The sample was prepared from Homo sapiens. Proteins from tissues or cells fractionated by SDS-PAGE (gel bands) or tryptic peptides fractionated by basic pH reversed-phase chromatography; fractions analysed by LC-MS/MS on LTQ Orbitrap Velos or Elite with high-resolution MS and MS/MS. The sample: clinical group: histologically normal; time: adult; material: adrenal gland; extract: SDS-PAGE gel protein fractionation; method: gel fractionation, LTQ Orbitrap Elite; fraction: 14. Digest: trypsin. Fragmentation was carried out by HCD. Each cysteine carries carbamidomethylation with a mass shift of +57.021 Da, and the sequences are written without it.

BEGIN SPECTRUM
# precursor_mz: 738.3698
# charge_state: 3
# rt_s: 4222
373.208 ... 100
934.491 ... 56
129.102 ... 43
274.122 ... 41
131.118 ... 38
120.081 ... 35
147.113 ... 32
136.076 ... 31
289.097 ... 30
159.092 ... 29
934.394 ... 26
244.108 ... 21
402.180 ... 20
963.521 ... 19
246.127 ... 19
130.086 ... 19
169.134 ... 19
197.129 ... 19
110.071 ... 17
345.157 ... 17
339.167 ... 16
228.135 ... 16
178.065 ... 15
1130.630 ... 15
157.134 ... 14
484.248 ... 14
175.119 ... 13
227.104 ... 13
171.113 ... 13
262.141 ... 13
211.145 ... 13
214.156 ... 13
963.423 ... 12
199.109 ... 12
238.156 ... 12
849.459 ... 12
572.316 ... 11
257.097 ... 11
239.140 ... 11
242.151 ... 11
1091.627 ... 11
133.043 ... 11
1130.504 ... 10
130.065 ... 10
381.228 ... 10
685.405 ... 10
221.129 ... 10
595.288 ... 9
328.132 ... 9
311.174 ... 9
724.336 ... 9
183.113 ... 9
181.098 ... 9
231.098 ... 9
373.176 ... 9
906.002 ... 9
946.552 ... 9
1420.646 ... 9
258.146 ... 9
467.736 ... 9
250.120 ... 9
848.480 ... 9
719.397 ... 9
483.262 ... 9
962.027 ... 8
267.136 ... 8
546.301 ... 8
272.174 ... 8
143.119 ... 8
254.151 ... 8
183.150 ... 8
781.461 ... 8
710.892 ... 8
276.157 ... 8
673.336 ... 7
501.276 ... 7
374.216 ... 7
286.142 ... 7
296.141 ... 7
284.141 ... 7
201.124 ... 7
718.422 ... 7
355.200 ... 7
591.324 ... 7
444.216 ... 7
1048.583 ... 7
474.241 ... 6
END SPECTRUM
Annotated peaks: 147.113 -> y1 +K; 276.157 -> y2 +E; 373.208 -> y3 +P; 501.276 -> y4 +Q; 274.122 -> b2 +LC; 402.180 -> b3 +Q; 129.102 -> y1-H2O; 130.086 -> y1-NH3; 258.146 -> y2-H2O; 355.200 -> y3-H2O; 483.262 -> y4-H2O; 484.248 -> y4-NH3; 246.127 -> a2; 133.043 -> C(cam) immonium; 136.076 -> Y immonium
Leading candidate: LCQLNYTDIKDYLAQPEK selected as M+1
P(correct): 0.85
Other candidates: LCQLN[Deamidated]YTDIKDYLAQPEK, 0.05
Calculated mass: 2211.0882 Da; Bond coverage: 6 of 17; Protein: NAD-capped RNA hydrolase NUDT12 (NUDT12, Q9BQG2); Organism: Homo sapiens; Order not shown by the fragments: L1-C2, L4-A14